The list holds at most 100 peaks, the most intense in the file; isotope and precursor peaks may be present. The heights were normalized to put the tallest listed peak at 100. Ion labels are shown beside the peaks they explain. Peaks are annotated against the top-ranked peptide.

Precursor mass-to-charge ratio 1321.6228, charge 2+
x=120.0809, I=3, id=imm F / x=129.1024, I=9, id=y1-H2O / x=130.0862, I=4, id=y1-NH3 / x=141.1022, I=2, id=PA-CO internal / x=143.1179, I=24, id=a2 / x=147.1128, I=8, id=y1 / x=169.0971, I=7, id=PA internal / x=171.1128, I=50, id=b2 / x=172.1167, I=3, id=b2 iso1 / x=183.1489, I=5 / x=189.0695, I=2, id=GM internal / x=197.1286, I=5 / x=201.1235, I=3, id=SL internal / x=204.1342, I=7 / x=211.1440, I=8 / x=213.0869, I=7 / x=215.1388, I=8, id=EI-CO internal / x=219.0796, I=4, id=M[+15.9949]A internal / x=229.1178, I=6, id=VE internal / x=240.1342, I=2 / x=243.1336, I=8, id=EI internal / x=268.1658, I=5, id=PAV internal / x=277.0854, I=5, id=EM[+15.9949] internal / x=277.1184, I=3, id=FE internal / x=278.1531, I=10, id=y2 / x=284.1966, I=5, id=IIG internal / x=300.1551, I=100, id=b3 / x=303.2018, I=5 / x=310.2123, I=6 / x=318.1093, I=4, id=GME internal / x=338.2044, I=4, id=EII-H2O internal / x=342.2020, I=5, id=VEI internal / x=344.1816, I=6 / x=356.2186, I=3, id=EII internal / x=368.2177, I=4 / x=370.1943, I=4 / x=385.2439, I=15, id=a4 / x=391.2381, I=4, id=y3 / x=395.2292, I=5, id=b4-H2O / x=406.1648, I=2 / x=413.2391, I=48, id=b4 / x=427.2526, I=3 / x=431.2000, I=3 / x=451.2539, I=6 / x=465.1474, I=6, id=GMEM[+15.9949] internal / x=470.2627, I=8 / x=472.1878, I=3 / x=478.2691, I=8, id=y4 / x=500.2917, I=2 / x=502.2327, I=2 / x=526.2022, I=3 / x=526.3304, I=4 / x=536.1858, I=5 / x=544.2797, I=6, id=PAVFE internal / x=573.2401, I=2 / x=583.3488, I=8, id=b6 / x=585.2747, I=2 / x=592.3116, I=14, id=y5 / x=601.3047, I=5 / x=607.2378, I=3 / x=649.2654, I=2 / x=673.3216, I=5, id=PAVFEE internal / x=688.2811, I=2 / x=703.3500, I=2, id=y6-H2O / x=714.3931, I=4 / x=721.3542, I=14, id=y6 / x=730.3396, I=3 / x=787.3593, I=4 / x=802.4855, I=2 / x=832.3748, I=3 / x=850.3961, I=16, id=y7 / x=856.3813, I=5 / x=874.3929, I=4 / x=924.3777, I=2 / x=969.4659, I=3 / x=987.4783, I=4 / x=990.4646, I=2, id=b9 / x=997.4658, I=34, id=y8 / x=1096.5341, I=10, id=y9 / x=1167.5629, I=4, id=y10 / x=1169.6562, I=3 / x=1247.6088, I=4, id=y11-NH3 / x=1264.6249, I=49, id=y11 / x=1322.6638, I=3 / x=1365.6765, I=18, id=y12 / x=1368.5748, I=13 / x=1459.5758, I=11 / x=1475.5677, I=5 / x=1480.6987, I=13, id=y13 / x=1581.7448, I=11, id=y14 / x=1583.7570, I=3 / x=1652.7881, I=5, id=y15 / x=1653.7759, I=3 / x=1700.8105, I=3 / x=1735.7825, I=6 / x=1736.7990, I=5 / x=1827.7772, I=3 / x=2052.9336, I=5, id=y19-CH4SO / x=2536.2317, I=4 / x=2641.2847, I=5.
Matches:
* AVEIIGMEM[+15.9949]ATDTPAVFEENSLMK [85%]
* AVEIIGM[+15.9949]EMATDTPAVFEENSLMK [15%]
Localization is not certain.
Modifications: oxidation on M9; Molecular formula: C113H184N26O40S3; Theoretical neutral mass: 2641.2325 Da; Mass error: -0.6 ppm; Share of listed intensity explained: 73%; Backbone bonds with an ion: 19 of 23; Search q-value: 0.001; Observed mass: 2641.231 Da

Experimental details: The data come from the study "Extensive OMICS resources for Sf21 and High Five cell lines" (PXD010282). The study covers Spodoptera frugiperda and Trichoplusia ni. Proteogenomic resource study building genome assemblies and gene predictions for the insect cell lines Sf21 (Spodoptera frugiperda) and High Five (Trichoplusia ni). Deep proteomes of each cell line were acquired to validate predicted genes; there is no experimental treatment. The sample: strain: Sf21; material: cells; extract: tryptic peptides, high pH reversed-phase prefractionated; method: MaxQuant Andromeda peak list, HCD FTMS. Enzyme used for proteolysis: trypsin. Where isotope peaks gave a fragment's charge, it was converted to its singly charged m/z.